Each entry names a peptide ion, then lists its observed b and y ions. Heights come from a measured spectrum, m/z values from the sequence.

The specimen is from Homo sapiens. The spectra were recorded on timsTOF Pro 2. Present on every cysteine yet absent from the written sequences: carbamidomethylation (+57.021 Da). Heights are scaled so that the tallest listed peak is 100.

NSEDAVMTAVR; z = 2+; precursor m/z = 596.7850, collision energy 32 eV
(345.224, 44) = y3
(446.272, 70) = y4
(517.189, 30) = b5
(577.313, 100) = y5
(616.257, 27) = b6
(676.381, 53) = y6
(747.418, 56) = y7
(862.445, 67) = y8
(991.488, 39) = y9
(1078.520, 18) = y10

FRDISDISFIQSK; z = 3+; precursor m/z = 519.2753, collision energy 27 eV
(304.177, 54) = b2
(311.682, 36) = y5²⁺
(362.203, 41) = y3
(367.677, 61) = b6²⁺
(419.204, 22) = b3
(475.287, 41) = y4
(597.811, 23) = b10²⁺
(619.320, 87) = b5
(622.356, 53) = y5
(626.825, 23) = y11²⁺
(709.388, 82) = y6
(734.347, 100) = b6
(822.472, 49) = y7
(847.431, 33) = b7
(934.463, 21) = b8

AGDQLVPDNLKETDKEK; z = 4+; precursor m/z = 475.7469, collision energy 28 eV
(244.093, 54) = b3
(372.151, 59) = b4
(404.250, 59) = y3
(439.235, 79) = y7²⁺
(485.235, 62) = b5
(519.277, 51) = y4
(584.304, 62) = b6
(610.312, 81) = y10²⁺
(620.325, 70) = y5
(658.838, 100) = y11²⁺
(708.372, 53) = y12²⁺
(749.368, 42) = y6
(877.463, 25) = y7
(1104.589, 48) = y9
(1219.616, 31) = y10

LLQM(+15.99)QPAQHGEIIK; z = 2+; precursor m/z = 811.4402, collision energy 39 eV
(260.197, 81) = y2
(373.281, 37) = y3
(559.345, 49) = y5
(696.404, 59) = y6
(992.552, 37) = y9
(1063.535, 100) = b9
(1120.611, 33) = y10
(1249.599, 41) = b11